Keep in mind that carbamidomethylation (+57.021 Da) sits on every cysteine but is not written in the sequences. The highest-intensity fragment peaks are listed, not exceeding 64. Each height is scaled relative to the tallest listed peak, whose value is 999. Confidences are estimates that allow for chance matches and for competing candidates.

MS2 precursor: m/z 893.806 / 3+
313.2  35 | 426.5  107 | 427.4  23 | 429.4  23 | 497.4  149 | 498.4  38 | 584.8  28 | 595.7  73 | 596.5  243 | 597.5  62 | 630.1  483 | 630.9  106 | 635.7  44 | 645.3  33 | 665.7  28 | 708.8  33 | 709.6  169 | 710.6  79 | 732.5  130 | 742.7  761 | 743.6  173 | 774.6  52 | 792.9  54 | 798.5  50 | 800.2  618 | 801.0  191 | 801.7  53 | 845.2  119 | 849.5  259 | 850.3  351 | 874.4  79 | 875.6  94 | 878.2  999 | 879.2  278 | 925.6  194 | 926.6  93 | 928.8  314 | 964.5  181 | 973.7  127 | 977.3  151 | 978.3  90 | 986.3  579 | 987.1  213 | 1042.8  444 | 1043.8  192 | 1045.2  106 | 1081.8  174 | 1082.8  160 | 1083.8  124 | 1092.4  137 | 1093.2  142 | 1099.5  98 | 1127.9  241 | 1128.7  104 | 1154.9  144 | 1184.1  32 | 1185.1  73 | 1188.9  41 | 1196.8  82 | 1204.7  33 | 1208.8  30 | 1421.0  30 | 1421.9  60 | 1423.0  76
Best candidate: [+43.0058]-GVLIAVLDTGVDPGAPGMQVTTDGKPK
Certainty: very likely
Elemental formula: C116H195N31O39S | Monoisotopic mass: 2678.3949 Da | Intensity explained: 65% | Bonds covered: 16 of 26 | Precursor neutral mass: 2678.396 Da | Residues whose order the peaks leave open: G1-L3, P13-G14, P16-M18, Q19-T21, T22-D23, K25-K27
Peaks accounted for:
313.2  35 "b3" | 426.5  107 "b4" | 427.4  23 "b4 isotope" | 429.4  23 "y4" | 497.4  149 "b5" | 498.4  38 "b5 isotope" | 584.8  28 "?" | 595.7  73 "?" | 596.5  243 "b6" | 597.5  62 "b6 isotope" | 630.1  483 "y12(2+)" | 630.9  106 "?" | 635.7  44 "?" | 645.3  33 "y6" | 665.7  28 "y13(2+)" | 708.8  33 "?" | 709.6  169 "b7" | 710.6  79 "b7 isotope" | 732.5  130 "?" | 742.7  761 "y15(2+)" | 743.6  173 "?" | 774.6  52 "?" | 792.9  54 "?" | 798.5  50 "?" | 800.2  618 "y16(2+)" | 801.0  191 "?" | 801.7  53 "?" | 845.2  119 "b18-H2O(2+)" | 849.5  259 "y17(2+)" | 850.3  351 "?" | 874.4  79 "?" | 875.6  94 "?" | 878.2  999 "y18(2+)" | 879.2  278 "?" | 925.6  194 "b9" | 926.6  93 "b9 isotope" | 928.8  314 "y19(2+)" | 964.5  181 "?" | 973.7  127 "y9" | 977.3  151 "?" | 978.3  90 "?" | 986.3  579 "y20(2+)" | 987.1  213 "?" | 1042.8  444 "y21(2+)" | 1043.8  192 "?" | 1045.2  106 "?" | 1081.8  174 "b11" | 1082.8  160 "?" | 1083.8  124 "?" | 1092.4  137 "y22(2+)" | 1093.2  142 "?" | 1099.5  98 "?" | 1127.9  241 "y23(2+)" | 1128.7  104 "?" | 1154.9  144 "b24(2+)" | 1184.1  32 "y24(2+)" | 1185.1  73 "?" | 1188.9  41 "?" | 1196.8  82 "b12" | 1204.7  33 "?" | 1208.8  30 "?" | 1421.0  30 "?" | 1421.9  60 "b15" | 1423.0  76 "?"

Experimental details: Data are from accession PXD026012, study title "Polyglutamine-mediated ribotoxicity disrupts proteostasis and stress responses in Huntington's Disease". Species in the dataset: Homo sapiens and Mus musculus. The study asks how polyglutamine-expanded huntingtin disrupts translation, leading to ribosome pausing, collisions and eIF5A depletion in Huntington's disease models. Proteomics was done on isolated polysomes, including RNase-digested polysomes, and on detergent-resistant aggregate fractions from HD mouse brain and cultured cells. Sample details: method: CID, ion trap MS/MS peak list (MaxQuant). The enzyme used for digestion was trypsin. MS2 resolution: low (0.5 m/z tolerance).